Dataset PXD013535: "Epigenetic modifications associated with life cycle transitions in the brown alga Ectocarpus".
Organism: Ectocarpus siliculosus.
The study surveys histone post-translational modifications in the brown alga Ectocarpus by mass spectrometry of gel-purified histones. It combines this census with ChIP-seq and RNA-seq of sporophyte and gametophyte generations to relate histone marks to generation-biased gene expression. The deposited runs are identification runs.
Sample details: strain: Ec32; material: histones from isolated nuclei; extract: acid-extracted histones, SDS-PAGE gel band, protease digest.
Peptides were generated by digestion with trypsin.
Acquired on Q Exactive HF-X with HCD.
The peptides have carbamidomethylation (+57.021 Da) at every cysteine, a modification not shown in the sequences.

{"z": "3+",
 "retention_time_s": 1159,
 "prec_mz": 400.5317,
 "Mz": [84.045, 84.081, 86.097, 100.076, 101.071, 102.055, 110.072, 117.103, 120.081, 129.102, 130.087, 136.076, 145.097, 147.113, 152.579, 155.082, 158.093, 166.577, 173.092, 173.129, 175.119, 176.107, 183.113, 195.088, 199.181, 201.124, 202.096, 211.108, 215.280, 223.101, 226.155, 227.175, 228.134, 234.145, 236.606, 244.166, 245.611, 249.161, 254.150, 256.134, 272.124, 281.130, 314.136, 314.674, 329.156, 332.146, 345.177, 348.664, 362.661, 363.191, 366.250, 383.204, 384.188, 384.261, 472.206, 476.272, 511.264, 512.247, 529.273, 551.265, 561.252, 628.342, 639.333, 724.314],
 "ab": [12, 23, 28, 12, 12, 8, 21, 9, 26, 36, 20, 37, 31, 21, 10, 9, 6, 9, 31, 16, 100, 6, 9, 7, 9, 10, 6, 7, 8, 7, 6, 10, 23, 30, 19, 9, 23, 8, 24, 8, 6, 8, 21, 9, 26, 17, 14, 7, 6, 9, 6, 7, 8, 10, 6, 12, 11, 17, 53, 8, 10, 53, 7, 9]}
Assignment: HGHASAYIESK (confidence 0.99)
Modified residues: none
Elemental formula: C52H78N16O17
Theoretical neutral mass: 1198.5731 Da
Error: +0.2 ppm
Species: Ectocarpus siliculosus
Peak annotations: {"E-H2O immonium": 84.045, "K-NH3 immonium": 84.081, "L/I immonium": 86.097, "E immonium": 102.055, "H immonium": 110.072, "y1-H2O+": 129.102, "y1-NH3+": 130.087, "Y immonium": 136.076, "y1+": 147.113, "b3++": 166.577, "y3-H2O++": 173.092, "b2+": 195.088, "b4++": 202.096, "y2+": 234.145, "b5-H2O++": 236.606, "b5++": 245.611, "b6-H2O++": 272.124, "b6++": 281.130, "b3-H2O+": 314.136, "b3+": 332.146, "y3-H2O+": 345.177, "b7++": 362.661, "y3+": 363.191, "b5-H2O+": 472.206, "y4+": 476.272, "b6+": 561.252, "y5+": 639.333, "b7+": 724.314}